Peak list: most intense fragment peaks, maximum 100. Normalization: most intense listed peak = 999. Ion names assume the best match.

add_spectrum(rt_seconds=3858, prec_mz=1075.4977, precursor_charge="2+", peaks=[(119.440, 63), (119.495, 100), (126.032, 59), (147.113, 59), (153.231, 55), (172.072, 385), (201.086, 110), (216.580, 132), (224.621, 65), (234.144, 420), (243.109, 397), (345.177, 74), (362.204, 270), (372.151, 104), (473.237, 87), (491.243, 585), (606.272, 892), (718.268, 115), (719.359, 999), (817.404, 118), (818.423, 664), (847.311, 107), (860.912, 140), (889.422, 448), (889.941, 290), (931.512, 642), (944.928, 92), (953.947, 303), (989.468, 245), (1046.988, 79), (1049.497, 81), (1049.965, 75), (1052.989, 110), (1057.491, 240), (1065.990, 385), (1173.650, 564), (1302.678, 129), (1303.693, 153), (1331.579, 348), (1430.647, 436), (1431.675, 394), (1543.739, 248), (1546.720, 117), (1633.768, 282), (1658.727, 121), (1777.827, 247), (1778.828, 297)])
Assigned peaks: [(147.11, "y1"), (172.07, "b2"), (201.09, "internal AE"), (234.14, "y2"), (243.11, "b3"), (345.18, "y3-NH3"), (362.20, "y3"), (372.15, "b4"), (473.24, "y4-H2O"), (491.24, "y4"), (606.27, "y5"), (718.27, "b8"), (719.36, "y6"), (818.42, "y7"), (847.31, "b9"), (931.51, "y8"), (1046.99, "y19^2"), (1303.69, "y11"), (1778.83, "y16")]
ID: GNAEGSSDEEGK[Carboxymethyl]LVIDEQSK
Posterior probability: 40%
Lower-ranked matches: other (60%)

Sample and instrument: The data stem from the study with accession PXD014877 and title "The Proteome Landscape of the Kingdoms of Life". Conditions of this sample: organism: Gallus gallus; fraction: high-pH fraction 7. The peptides result from digestion with trypsin. Acquisition details: instrument Q Exactive, fragmentation HCD.